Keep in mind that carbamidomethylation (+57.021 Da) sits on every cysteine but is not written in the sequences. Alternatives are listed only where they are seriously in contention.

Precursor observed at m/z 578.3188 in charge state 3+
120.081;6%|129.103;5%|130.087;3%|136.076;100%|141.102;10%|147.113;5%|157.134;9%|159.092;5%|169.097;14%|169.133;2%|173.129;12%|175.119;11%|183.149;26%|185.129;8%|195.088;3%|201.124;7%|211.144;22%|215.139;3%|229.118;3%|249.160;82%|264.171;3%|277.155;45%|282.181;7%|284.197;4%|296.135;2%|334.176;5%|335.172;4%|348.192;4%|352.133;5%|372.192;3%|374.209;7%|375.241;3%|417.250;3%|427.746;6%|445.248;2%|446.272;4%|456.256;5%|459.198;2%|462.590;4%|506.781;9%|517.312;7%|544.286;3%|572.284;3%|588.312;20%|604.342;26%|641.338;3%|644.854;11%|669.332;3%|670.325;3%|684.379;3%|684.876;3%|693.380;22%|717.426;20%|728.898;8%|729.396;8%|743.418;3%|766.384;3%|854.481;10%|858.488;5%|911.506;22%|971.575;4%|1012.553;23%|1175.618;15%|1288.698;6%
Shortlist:
  YLAPLYTGHLSAASLR [near certain]
Mods: none; Elemental formula: C80H125N21O22; Share of listed intensity explained: 88%; Backbone bonds with an ion: 12 of 15; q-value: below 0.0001; Organism: Myxococcus xanthus; Observed mass: 1731.935 Da
Identified fragments: 175.119: y1, 446.272: y4, 517.312: y5, 604.342: y6, 717.426: y7, 854.481: y8, 427.746: y8++, 911.506: y9, 456.256: y9++, 1012.553: y10, 506.781: y10++, 1175.618: y11, 588.312: y11++, 1288.698: y12, 644.854: y12++, 693.380: y13++, 462.590: y13+++, 728.898: y14++, 277.155: b2, 348.192: b3, 445.248: b4, 684.379: y13-H2O++, 249.160: a2, 417.250: a4, 141.102: int(AP-CO), 157.134: int(LA-CO), 169.097: int(AP), 173.129: int(LS-CO), 183.149: int(PL-CO), 185.129: int(LA), 195.088: int(GH), 201.124: int(LS), 211.144: int(PL), 282.181: int(LAP), 296.135: int(TGH), 374.209: int(PLY), 459.198: int(YTGH), 669.332: int(PLYTGH), 136.076: Y immonium, 684.876: y13-H2O++ isotope, 729.396: y14++ isotope

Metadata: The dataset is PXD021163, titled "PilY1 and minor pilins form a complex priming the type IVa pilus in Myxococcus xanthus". The sample derives from Myxococcus xanthus DK 1622. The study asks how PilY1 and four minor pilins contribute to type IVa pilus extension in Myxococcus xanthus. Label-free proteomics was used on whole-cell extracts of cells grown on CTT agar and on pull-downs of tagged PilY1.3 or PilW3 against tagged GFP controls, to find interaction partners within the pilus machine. Experimental condition: strain: DK1622 derivative. Protein cleavage by trypsin. Instrument of acquisition: Q Exactive.